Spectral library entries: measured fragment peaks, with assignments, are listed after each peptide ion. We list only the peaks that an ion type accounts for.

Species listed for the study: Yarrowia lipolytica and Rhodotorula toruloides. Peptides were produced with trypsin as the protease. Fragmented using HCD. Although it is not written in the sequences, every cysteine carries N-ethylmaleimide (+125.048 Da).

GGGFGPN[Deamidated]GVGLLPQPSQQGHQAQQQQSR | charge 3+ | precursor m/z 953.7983
{"mz": 120.080, "i": 994} (immonium F)|{"mz": 226.117, "i": 786} (int PQ)
{"mz": 270.107, "i": 509} (int GPN[Deamidated])|{"mz": 327.129, "i": 313} (int GPN[Deamidated]G)
{"mz": 348.165, "i": 850} (a5+)|{"mz": 369.176, "i": 370} (int PN[Deamidated]GV)
{"mz": 376.161, "i": 513} (b5+)|{"mz": 390.207, "i": 319} (y3+)
{"mz": 426.197, "i": 463} (int PN[Deamidated]GVG)|{"mz": 539.281, "i": 471} (int PN[Deamidated]GVGL)
{"mz": 555.777, "i": 364} (y9++)|{"mz": 584.280, "i": 327} (y10++)
{"mz": 627.252, "i": 316} (b8-H2O+)|{"mz": 646.327, "i": 413} (y5+)
{"mz": 716.333, "i": 425} (a9+)|{"mz": 726.319, "i": 693} (b9-H2O+)
{"mz": 744.329, "i": 642} (b9+)|{"mz": 774.384, "i": 709} (y6+)
{"mz": 795.378, "i": 313} (y14-H2O++)|{"mz": 795.874, "i": 795} (y14-NH3++)
{"mz": 804.383, "i": 5923} (y14++)|{"mz": 845.421, "i": 1235} (y7+)
{"mz": 859.400, "i": 315} (y15-H2O++)|{"mz": 859.906, "i": 678} (y15-NH3++)
{"mz": 860.402, "i": 850} (y15-NH3++ isotope)|{"mz": 908.435, "i": 640} (y16-NH3++)
{"mz": 914.425, "i": 385} (b11+)|{"mz": 916.939, "i": 10000} (y16++)
{"mz": 947.790, "i": 430} (prec-H2O+++)|{"mz": 948.130, "i": 1148} (prec-NH3+++)
{"mz": 964.973, "i": 306} (y17-NH3++)|{"mz": 973.480, "i": 4307} (y8+)
{"mz": 1009.518, "i": 546} (b12-H2O+)|{"mz": 1027.512, "i": 623} (b12+)
{"mz": 1030.016, "i": 632} (y18++)|{"mz": 1050.031, "i": 304} (y19-NH3++)
{"mz": 1058.531, "i": 3723} (y19++)|{"mz": 1108.070, "i": 847} (y20++)
{"mz": 1110.537, "i": 408} (y9+)|{"mz": 1136.577, "i": 1124} (y21++)
{"mz": 1167.563, "i": 870} (y10+)|{"mz": 1194.089, "i": 1151} (y22++)
{"mz": 1242.615, "i": 970} (y23++)|{"mz": 1243.121, "i": 1874} (y23++ isotope)
{"mz": 1271.123, "i": 616} (y24++)|{"mz": 1271.633, "i": 1177} (y24++ isotope)
{"mz": 1295.622, "i": 305} (y11+)|{"mz": 1607.760, "i": 1104} (y14+)
{"mz": 1832.876, "i": 824} (y16+)
Conf.: 0.99

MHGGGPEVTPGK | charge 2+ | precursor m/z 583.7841
{"mz": 110.070, "i": 815} (immonium H)|{"mz": 129.101, "i": 690} (y1-H2O+)
{"mz": 147.112, "i": 908} (y1+)|{"mz": 204.133, "i": 981} (y2+)
{"mz": 241.110, "i": 1301} (a2+)|{"mz": 269.105, "i": 7636} (b2+)
{"mz": 301.186, "i": 7372} (y3+)|{"mz": 402.235, "i": 1572} (y4+)
{"mz": 518.263, "i": 5524} (y11++)|{"mz": 574.784, "i": 1253} (prec-H2O++)
{"mz": 765.333, "i": 1519} (b8+)|{"mz": 841.434, "i": 902} (y9+)
{"mz": 848.373, "i": 2089} (b9-H2O+)|{"mz": 866.382, "i": 2494} (b9+)
{"mz": 898.461, "i": 10000} (y10+)
Conf.: 0.99

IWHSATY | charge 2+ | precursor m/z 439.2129
{"mz": 110.070, "i": 3266} (immonium H)|{"mz": 136.075, "i": 5738} (immonium Y)
{"mz": 182.080, "i": 10000} (y1+)|{"mz": 265.117, "i": 596} (y2-H2O+)
{"mz": 283.128, "i": 1809} (y2+)|{"mz": 397.182, "i": 623} (int HSAT)
{"mz": 411.174, "i": 770} (int WHS)|{"mz": 437.228, "i": 2208} (b3+)
{"mz": 506.250, "i": 654} (b4-H2O+)|{"mz": 524.264, "i": 1112} (b4+)
{"mz": 577.286, "i": 2283} (b5-H2O+)|{"mz": 578.249, "i": 724} (y5+)
{"mz": 595.300, "i": 1662} (b5+)|{"mz": 678.337, "i": 2305} (b6-H2O+)
{"mz": 696.347, "i": 2516} (b6+)|{"mz": 746.326, "i": 603} (y6-H2O+)
{"mz": 764.334, "i": 1899} (y6+)
Conf.: 0.99

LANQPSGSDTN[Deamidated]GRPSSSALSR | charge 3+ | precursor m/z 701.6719
{"mz": 157.132, "i": 194} (a2+)|{"mz": 185.127, "i": 278} (b2+)
{"mz": 243.107, "i": 679} (int NQ)|{"mz": 299.169, "i": 370} (b3+)
{"mz": 314.143, "i": 154} (int ANQ)|{"mz": 410.201, "i": 154} (b4-NH3+)
{"mz": 427.228, "i": 534} (b4+)|{"mz": 509.274, "i": 1281} (y10++)
{"mz": 566.789, "i": 186} (y11++)|{"mz": 617.310, "i": 858} (y12++)
{"mz": 640.297, "i": 106} (y19+++)|{"mz": 674.828, "i": 251} (y13++)
{"mz": 695.995, "i": 160} (prec-NH3+++)|{"mz": 718.343, "i": 200} (y14++)
{"mz": 746.851, "i": 354} (y15++)|{"mz": 790.367, "i": 720} (y16++)
{"mz": 804.418, "i": 133} (y8+)|{"mz": 829.888, "i": 496} (y17-H2O++)
{"mz": 830.378, "i": 172} (y17-NH3++)|{"mz": 838.893, "i": 10000} (y17++)
{"mz": 894.409, "i": 566} (y18-NH3++)|{"mz": 902.921, "i": 446} (y18++)
{"mz": 951.427, "i": 184} (y19-NH3++)|{"mz": 959.945, "i": 469} (y19++)
{"mz": 986.946, "i": 118} (y20-NH3++)|{"mz": 995.468, "i": 179} (y20++)
{"mz": 1017.543, "i": 201} (y10+)
Conf.: 0.99